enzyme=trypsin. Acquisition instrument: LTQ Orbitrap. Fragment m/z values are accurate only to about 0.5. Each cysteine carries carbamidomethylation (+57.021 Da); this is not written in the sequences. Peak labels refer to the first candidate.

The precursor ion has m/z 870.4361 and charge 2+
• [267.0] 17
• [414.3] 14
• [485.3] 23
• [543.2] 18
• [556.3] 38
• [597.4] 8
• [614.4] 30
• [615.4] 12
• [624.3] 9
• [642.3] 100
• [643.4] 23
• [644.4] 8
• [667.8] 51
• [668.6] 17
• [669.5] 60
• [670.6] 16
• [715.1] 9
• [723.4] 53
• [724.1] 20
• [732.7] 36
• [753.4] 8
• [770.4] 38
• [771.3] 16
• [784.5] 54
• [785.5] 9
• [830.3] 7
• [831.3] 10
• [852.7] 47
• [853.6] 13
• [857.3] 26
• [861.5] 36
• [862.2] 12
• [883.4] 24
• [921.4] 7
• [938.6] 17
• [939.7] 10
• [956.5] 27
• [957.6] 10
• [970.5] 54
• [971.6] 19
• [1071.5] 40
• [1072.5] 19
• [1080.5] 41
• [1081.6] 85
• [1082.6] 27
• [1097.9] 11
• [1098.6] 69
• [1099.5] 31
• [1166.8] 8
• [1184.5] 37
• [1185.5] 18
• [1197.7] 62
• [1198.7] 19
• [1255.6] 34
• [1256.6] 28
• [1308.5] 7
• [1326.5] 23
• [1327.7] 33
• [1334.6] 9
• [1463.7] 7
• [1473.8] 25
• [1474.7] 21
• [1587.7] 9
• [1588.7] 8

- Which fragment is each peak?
  267.0 y2, 414.3 y3, 485.3 y4, 556.3 y5, 669.5 y6, 784.5 y7, 883.4 y8, 970.5 y9, 1098.6 y10, 1197.7 y11, 1334.6 y12, 667.8 y12^2+, 1463.7 y13, 732.7 y13^2+, 543.2 b4, 642.3 b5, 770.4 b6, 857.3 b7, 956.5 b8, 1071.5 b9, 1184.5 b10, 1255.6 b11, 1326.5 b12, 1473.8 b13, 1587.7 b14, 624.3 b5-H2O, 753.4 b6-NH3, 1308.5 b12-H2O, 861.5 precursor-H2O^2+, 643.4 b5 isotope, 670.6 y6 isotope, 771.3 b6 isotope, 785.5 y7 isotope, 957.6 b8 isotope, 971.6 y9 isotope, 1072.5 b9 isotope, 1099.5 y10 isotope, 1185.5 b10 isotope, 1198.7 y11 isotope, 1256.6 b11 isotope, 1474.7 b13 isotope, 1588.7 b14 isotope

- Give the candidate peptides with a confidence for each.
  1) FEEHVQSVDIAAFNK[+6.0201]: 99%

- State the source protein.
  Elongation factor 1-delta (Eef1d, A0A0R4J1E2), residues 645 to 659.

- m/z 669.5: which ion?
  m/z 669.5, ion y6, the last 6 residues (IAAFNK), charge 1+.